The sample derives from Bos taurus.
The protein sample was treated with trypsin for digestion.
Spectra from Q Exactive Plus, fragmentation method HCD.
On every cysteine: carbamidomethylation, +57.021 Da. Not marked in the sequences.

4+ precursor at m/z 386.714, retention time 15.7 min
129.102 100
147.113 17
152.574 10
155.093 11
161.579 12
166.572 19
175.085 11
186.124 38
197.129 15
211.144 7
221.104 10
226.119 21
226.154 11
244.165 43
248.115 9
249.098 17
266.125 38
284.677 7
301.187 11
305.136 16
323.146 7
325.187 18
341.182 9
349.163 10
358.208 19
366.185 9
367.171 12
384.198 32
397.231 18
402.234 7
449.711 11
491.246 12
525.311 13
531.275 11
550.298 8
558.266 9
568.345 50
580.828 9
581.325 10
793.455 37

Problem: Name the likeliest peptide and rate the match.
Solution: HQTQAGKPQPLNPK - very strong, 99%

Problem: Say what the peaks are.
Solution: 147.113 = y1+ | 244.165 = y2+ | 358.208 = y3+ | 568.345 = y5+ | 284.677 = y5++ | 793.455 = y7+ | 397.231 = y7++ | 525.311 = y10++ | 266.125 = b2+ | 367.171 = b3+ | 129.102 = y1-H2O+ | 226.154 = y2-H2O+ | 341.182 = y3-NH3+ | 580.828 = y11-NH3++ | 249.098 = b2-NH3+ | 349.163 = b3-H2O+ | 175.085 = b3-H2O++ | 186.124 = internal GK | 211.144 = internal PL | 226.119 = internal PQ | 325.187 = internal PLN | 550.298 = internal PQPLN | 581.325 = y11-NH3++ 13C

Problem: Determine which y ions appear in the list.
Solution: y1, y2, y3, y5, y7 and y10.

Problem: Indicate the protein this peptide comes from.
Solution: Beta-crystallin B2 (CRYBB2, P02522), residues 5 to 18.